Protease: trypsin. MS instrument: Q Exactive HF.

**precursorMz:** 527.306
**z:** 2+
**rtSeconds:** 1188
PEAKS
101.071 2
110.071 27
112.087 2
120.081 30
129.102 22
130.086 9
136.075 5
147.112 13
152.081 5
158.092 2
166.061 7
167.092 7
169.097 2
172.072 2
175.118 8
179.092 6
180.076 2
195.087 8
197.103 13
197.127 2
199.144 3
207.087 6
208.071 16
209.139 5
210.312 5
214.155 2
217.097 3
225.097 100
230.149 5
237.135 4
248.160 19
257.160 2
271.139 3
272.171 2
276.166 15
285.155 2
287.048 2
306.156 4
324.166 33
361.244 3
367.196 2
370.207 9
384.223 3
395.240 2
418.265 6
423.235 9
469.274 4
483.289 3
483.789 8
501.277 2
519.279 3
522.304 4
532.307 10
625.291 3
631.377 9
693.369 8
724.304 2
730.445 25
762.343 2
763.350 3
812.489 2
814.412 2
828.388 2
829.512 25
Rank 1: SHVVVNGITK [almost certain, 99%]
Mods: none
Molecular formula: C46H80N14O14
Share of listed intensity explained: 71%
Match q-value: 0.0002
Peak annotations: 147.112 = y1; 248.160 = y2; 361.244 = y3; 418.265 = y4; 532.307 = y5; 631.377 = y6; 730.445 = y7; 829.512 = y8; 483.789 = y9^2; 225.097 = b2; 324.166 = b3; 423.235 = b4; 522.304 = b5; 693.369 = b7; 129.102 = y1-H2O; 130.086 = y1-NH3; 230.149 = y2-H2O; 812.489 = y8-NH3; 207.087 = b2-H2O; 306.156 = b3-H2O; 197.103 = a2; 395.240 = a4; 172.072 = int. NG; 199.144 = int. VV; 209.139 = int. HV-CO; 237.135 = int. HV; 271.139 = int. VNG; 285.155 = int. NGI; 370.207 = int. VVNG; 384.223 = int. VNGI; 110.071 = immonium H